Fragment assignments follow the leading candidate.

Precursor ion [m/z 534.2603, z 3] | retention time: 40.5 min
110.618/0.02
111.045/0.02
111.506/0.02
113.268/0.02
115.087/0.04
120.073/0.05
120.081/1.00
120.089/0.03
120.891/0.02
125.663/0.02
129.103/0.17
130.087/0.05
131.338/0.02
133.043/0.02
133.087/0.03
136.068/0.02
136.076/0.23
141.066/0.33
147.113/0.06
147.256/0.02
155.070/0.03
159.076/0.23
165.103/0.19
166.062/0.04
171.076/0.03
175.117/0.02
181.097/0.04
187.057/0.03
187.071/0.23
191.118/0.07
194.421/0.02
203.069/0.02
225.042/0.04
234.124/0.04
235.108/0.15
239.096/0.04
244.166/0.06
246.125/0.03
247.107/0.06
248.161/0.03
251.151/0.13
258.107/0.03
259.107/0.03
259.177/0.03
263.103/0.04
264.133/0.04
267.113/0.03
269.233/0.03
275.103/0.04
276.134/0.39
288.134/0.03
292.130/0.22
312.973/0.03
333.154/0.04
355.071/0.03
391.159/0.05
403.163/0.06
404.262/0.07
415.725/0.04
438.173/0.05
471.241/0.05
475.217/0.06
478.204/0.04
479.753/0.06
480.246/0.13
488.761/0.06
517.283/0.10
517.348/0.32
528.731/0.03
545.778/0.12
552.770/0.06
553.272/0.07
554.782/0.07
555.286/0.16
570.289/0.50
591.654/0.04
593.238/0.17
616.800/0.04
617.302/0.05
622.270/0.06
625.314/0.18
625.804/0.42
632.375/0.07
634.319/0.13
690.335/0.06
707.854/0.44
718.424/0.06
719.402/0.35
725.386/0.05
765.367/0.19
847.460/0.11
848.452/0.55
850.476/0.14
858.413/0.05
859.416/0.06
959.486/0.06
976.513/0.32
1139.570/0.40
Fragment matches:
147.11: y1 +K
248.16: y2 +T
404.26: y3 +R
517.35: y4 +L
259.18: y4^2+
632.38: y5 +N(deam)
719.40: y6 +S
848.45: y7 +E
976.51: y8 +Q
488.76: y8^2+
1139.57: y9 +Y
570.29: y9^2+
634.32: y10^2+ +Q
707.85: y11^2+ +F
765.37: y12^2+ +D
187.07: b2 +AD
129.10: y1-18
130.09: y1-17
415.73: y7-18^2+
959.49: y8-17
479.75: y8-18^2+
480.25: y8-17^2+
625.31: y10-18^2+
625.80: y10-17^2+
159.08: a2
203.07: int. SN(deam)
235.11: int. DF-28
258.11: int. QE
263.10: int. DF
264.13: int. QY-28
276.13: int. FQ
292.13: int. QY
391.16: int. DFQ
120.08: immonium F
136.08: immonium Y
Best hit: ADFQYQESN(deam)LRTK (0.99)
Molecular formula: C69H105N19O25; Theoretical neutral mass: 1599.7529 Da; Precursor error: +3.8 ppm; Bonds covered: 12 of 12; Protein match: Protein FAM76B (FAM76B, Q5HYJ3)

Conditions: The origin of the sample is Homo sapiens. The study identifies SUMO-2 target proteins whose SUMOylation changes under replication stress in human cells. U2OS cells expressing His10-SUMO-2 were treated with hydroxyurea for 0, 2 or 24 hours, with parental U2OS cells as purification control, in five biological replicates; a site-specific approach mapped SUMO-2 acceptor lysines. Recorded for this sample: strain: U2OS; extract: His10-SUMO-2 conjugate purification (denaturing). Digest: trypsin. Fragmentation used: HCD.